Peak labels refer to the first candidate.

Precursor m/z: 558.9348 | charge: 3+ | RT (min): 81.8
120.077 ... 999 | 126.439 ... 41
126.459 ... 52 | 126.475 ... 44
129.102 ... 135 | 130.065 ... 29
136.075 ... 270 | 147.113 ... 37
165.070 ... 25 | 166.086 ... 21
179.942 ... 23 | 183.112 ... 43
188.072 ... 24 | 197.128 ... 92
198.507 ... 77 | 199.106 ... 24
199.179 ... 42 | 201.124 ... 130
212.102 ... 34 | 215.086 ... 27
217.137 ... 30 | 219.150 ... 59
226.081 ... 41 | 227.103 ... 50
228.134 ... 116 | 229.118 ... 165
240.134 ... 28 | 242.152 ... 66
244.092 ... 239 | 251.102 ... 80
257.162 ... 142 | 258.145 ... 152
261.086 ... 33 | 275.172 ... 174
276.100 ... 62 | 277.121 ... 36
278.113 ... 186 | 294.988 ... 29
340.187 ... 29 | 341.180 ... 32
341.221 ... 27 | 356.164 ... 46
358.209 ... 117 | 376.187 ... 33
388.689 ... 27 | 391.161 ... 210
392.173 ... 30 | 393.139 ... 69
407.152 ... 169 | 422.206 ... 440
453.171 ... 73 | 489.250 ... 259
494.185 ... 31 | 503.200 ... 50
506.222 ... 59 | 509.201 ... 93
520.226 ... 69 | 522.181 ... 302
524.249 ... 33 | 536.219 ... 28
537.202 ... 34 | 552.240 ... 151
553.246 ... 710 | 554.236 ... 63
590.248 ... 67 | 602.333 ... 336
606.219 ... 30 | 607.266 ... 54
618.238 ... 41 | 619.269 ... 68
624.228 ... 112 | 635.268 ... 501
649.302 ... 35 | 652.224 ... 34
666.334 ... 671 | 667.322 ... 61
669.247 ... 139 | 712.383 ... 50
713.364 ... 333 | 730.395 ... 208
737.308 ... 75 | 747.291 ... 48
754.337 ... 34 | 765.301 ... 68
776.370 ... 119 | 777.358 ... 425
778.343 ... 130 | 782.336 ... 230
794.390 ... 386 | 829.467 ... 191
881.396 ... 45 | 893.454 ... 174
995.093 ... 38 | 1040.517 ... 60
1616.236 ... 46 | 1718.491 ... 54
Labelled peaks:
  147.113 y1 +K
  275.172 y2 +Q
  422.206 y3 +M[Oxidation]
  553.246 y4 +M
  666.334 y5 +L
  794.390 y6 +Q
  893.454 y7 +V
  1040.517 y8 +F
  229.118 b2 +ID
  506.222 b4 +YN
  635.268 b5 +E
  782.336 b6 +F
  881.396 b7 +V
  129.102 y1-H2O
  257.162 y2-H2O
  258.145 y2-NH3
  358.209 y3-CH4SO
  489.250 y4-CH4SO
  536.219 y4-NH3
  602.333 y5-CH4SO
  649.302 y5-NH3
  730.395 y6-CH4SO
  777.358 y6-NH3
  618.238 b5-NH3
  765.301 b6-NH3
  201.124 a2
  754.337 a6
  226.081 int NE-H2O
  228.134 int VQ
  242.152 int QL
  244.092 int NE
  276.100 int M[Oxidation]Q
  278.113 int YN
  376.187 int EFV
  391.161 int NEF
  393.139 int DYN
  407.152 int YNE
  520.226 int QLMM[Oxidation]
  522.181 int DYNE
  136.075 immonium Y
Candidate peptides:
* IDYNEFVQLMM[Oxidation]QK, 99%
Formula: C74H115N17O23S2
Mass error: +1.9 ppm
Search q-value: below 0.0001
Organism: Sordaria macrospora
Stretches of unproven order: I1-D2, Y3-N4

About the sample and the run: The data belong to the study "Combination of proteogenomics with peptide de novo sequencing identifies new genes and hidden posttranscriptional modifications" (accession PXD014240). This sample is of Sordaria macrospora origin. The protease here was trypsin.